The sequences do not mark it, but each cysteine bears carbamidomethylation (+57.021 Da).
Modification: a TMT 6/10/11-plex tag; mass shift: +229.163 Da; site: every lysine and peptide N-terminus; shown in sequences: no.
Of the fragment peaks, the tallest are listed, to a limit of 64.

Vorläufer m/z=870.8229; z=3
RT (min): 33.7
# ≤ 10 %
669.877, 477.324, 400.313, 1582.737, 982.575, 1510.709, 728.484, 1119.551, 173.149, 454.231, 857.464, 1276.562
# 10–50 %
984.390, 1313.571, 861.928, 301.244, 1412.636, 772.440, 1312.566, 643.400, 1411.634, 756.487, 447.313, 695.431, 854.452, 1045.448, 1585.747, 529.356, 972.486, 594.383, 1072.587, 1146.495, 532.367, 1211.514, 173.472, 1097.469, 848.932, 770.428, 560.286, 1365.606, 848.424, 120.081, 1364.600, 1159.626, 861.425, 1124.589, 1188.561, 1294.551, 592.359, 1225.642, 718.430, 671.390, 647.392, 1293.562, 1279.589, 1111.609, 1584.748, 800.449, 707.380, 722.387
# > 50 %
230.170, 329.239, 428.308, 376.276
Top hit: LQAETPLENILSPADAADGVK
ID confidence: fairly confident
Precursor error: +5.8 ppm; Cleavages seen: 10 of 20
Peak annotations: 230.170: intact tag, 376.276: y1, 772.440: b5, 643.400: a4, 1072.587: y9, 532.367: y3, 1159.626: y10, 718.430: y5, 671.390: b4, 647.392: y4, 1111.609: b8, 982.575: b7

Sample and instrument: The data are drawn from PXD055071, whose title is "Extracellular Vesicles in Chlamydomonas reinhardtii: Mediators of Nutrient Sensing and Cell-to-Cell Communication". The sample was sourced from Chlamydomonas reinhardtii. The study examines extracellular vesicles released by the green microalga Chlamydomonas reinhardtii at different growth stages and under nitrogen depletion. EV proteomes were compared across logarithmic growth, nitrogen depletion and plateau (stationary) stage cultures, each in triplicate. Recorded for this sample: material: extracellular vesicles from culture medium. Cleaved with trypsin. MS/MS on Orbitrap Fusion, fragmentation by HCD.